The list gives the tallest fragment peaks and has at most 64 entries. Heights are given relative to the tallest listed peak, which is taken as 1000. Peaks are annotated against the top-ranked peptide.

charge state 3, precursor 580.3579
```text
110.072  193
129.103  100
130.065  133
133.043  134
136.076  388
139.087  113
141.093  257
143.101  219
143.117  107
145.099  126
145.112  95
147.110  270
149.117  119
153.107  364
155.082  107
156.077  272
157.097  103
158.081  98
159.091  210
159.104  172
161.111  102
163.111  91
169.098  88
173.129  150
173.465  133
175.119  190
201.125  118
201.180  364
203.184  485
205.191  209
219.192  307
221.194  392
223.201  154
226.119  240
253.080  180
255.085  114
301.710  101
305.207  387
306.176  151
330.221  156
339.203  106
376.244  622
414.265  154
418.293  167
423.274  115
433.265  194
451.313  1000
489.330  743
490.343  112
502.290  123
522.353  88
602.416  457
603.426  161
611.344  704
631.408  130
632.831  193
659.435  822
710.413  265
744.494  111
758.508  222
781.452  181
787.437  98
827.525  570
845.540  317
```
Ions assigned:
  451.313 y1
  611.344 y2
  306.176 y2 2+
  710.413 y3
  781.452 y4
  376.244 b1
  489.330 b2
  602.416 b3
  659.435 b4
  758.508 b5
  845.540 b6
  827.525 b6-H2O
  133.043 immonium C(cam)
Peptide candidates:
* (+304.21)-AILGVSLAVC(+57.02)K(+304.21) 0.99
Elemental formula: C64[13C]14H139N19[15N]2O20S | Monoisotopic mass: 1738.0636 Da | Precursor mass error: -6.8 ppm | Cleavages seen: 10 of 10 | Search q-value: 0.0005 | Neutral mass: 1738.052 Da | Peptide ends: one end was not made by the enzyme

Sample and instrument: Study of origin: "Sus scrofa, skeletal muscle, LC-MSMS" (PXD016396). The biological source of the sample is Sus scrofa domesticus. Muscle lysed in SDS/urea buffer with PMSF, reduced with TCEP, alkylated with iodoacetamide, trypsin digested, iTRAQ 8-plex labelled, pooled and fractionated; nano-LC-MS/MS on an Orbitrap instrument. Recorded for this sample: run type: fraction series; strain: Duroc x Landrace x Large White crossbred; material: longissimus dorsi skeletal muscle; multiplexed diets: control (1.31% lysine), lysine deficiency (0.83% lysine), lysine rescue, pooled reference; fraction: 12. Digestion enzyme: trypsin. Run on Orbitrap Fusion, fragmented with HCD.